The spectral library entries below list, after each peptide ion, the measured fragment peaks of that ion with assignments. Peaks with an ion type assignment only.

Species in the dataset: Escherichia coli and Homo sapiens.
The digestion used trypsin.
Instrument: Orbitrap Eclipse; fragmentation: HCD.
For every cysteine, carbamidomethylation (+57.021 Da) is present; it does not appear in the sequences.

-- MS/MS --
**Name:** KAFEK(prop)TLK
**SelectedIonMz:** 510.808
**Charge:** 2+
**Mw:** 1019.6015
              Mass relative abundance                Ion
            84.044                 77         imm. E-H2O
            84.080                983         imm. K-NH3
            86.096                322           imm. L/I
           101.107                 67                 a1
           102.055                 80             imm. E
           120.080                191             imm. F
           129.102               1000             y1-H2O
           130.086                129             y1-NH3
           147.112                228                 y1
           183.112                 73             b2-NH3
           200.139                 80                 b2
           230.113                 84           b4-NH3++
           260.197                 69                 y2
           361.244                 96                 y3
           461.239                 62 internal FEK(prop)
           502.295                302    precursor-NH3++
           545.365                114                 y4
           674.408                105                 y5
           743.404                 35             b6-H2O
           761.418                 54                 b6
           821.476                413                 y6
           874.502                 71                 b7
           892.513                540                 y7
Confidence: 0.90

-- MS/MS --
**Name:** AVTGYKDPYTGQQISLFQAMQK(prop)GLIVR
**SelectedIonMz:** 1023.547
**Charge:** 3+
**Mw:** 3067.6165
              Mass relative abundance                Ion
           120.081                126             imm. F
           136.076                114             imm. Y
           143.118                197                 a2
           171.113                165                 b2
           175.119                359                 y1
           201.123                194        internal VT
           274.187                363                 y2
           276.134                142        internal FQ
           311.171                126             b4-H2O
           329.182                103                 b4
           387.272                450                 y3
           464.251                102                 a5
           492.245                109                 b5
           500.356                150                 y4
           557.377                658                 y5
           705.339                342              b13++
           735.367                341                 b7
           741.498                369                 y6
           761.880                109              b14++
           796.392                129          b15-H2O++
           869.557                418                 y7
           995.483                231                 b9
          1000.596                759                 y8
          1071.633                943                 y9
          1096.531                219                b10
          1153.549                117                b11
          1182.667                125            y10-NH3
          1199.692                858                y10
          1263.602                154            b12-H2O
          1281.611                324                b12
          1346.759               1000                y11
          1409.667                151                b13
          1410.670                166           b13 iso1
          1459.843                274                y12
          1522.748                122                b14
          1546.875                694                y13
          1659.957                177                y14
Confidence: 0.90

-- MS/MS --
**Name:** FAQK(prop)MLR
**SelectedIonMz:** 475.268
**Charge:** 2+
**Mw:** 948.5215
              Mass relative abundance                Ion
            84.044                109         imm. Q-NH3
            86.096                600           imm. L/I
           101.071                158             imm. Q
           112.087                 45         imm. R-NH3
           120.081               1000             imm. F
           158.093                 87             y1-NH3
           175.119                526                 y1
           191.118                347                 a2
           200.103                 44        internal AQ
           219.113                138                 b2
           288.203                130                 y2
           366.216                 58               y5++
           419.244                213                 y3
           531.290                101                 b4
           603.365                354                 y4
           714.397                104             y5-NH3
           731.423                527                 y5
           802.460                322                 y6
Confidence: 0.90